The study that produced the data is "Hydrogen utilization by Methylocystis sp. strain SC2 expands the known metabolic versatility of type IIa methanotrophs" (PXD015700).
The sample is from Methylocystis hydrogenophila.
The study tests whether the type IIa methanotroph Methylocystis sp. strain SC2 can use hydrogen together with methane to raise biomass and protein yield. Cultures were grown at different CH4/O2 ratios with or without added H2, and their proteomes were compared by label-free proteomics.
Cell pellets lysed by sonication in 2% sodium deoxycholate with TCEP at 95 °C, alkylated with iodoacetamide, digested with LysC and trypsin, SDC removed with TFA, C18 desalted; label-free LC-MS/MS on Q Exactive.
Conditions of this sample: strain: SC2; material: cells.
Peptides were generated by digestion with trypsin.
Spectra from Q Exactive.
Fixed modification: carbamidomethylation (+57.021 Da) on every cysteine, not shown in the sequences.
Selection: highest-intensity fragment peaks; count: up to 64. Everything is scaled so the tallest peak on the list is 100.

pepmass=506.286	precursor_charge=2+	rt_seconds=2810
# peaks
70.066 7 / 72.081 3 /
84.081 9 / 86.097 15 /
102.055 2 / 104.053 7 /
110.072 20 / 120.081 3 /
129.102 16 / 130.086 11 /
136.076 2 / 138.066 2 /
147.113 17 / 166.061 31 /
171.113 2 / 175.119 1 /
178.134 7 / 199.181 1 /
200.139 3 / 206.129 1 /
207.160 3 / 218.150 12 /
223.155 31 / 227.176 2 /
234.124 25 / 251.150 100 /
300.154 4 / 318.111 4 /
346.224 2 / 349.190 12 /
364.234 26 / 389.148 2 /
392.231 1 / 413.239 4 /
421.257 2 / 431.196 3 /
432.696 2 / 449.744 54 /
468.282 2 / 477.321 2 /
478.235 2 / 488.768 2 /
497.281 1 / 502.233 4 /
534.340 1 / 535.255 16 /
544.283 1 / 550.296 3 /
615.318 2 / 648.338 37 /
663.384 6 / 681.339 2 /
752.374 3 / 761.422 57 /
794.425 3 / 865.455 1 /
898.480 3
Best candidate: IHILGEMAK
How sure: tentative
Other possibilities: LHILGEMAK (tentative)
Ions assigned (best match):
84.081 → imm(K-NH3)
86.097 → imm(L/I)
102.055 → imm(E)
104.053 → imm(M)
110.072 → imm(H)
129.102 → y1-H2O
130.086 → y1-NH3
147.113 → y1
171.113 → int LG
199.181 → int IL-CO
200.139 → y2-H2O
218.150 → y2
223.155 → a2
227.176 → int IL
251.150 → b2
300.154 → int LGE
318.111 → int GEM
346.224 → b3-H2O
349.190 → y3
364.234 → b3
389.148 → int GEMA
413.239 → int ILGE
421.257 → int HILG
431.196 → int LGEM
449.744 → y8 2+
477.321 → b4
478.235 → y4
497.281 → prec-H2O 2+
534.340 → b5
535.255 → y5
648.338 → y6
663.384 → b6
761.422 → y7
794.425 → b7
865.455 → b8
898.480 → y8